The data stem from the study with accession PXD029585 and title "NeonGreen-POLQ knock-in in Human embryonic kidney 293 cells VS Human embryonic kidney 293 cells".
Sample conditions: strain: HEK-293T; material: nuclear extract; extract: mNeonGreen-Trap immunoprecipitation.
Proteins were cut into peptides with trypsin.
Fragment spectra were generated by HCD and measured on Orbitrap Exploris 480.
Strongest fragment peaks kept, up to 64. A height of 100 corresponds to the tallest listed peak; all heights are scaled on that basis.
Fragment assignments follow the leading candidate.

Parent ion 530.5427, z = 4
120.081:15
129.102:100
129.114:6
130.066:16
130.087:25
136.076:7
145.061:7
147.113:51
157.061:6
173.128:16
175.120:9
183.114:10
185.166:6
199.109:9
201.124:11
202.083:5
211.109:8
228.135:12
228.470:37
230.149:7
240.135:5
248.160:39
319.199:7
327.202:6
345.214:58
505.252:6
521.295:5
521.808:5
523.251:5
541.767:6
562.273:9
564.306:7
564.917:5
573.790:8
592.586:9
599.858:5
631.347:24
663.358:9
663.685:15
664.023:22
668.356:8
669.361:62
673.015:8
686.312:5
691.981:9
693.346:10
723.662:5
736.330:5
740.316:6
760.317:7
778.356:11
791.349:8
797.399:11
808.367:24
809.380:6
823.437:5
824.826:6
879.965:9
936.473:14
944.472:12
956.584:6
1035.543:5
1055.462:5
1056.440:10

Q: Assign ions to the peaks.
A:
y1 147.113
y2 248.160
y3 319.199
y6 564.306
y7 693.346
y8 808.367
y9 936.473
y10 1035.543
y17+++ 631.347
y18+++ 669.361
b2 228.135
b8 956.584
y1-H2O 129.102
y1-NH3 130.087
y2-H2O 230.149
y8-NH3 791.349
y11-NH3++ 573.790
b2-NH3 211.109
internal-NSFR 505.252
immonium F 120.081
immonium R 129.114

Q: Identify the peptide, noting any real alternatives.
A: INSFRKPLQVKDESSAATK, 99%